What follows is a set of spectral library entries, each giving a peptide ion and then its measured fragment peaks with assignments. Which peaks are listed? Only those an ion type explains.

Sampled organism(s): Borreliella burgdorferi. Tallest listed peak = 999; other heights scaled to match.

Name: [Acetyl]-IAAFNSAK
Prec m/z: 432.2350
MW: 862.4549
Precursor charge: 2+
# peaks
84.081;96 [immonium K-NH3] 86.097;803 [immonium L/I] 120.081;160 [immonium F]
129.103;999 [y1-H2O] 130.087;46 [y1-NH3] 147.113;96 [y1]
201.124;60 [y2-NH3] 218.150;52 [y2] 262.119;46 [int FN]
305.183;112 [y3] 333.157;33 [int AFN] 419.226;151 [y4]
566.294;232 [y5] 637.331;388 [y6] 691.344;33 [y7-NH3]
708.368;573 [y7]
Reliability: near certain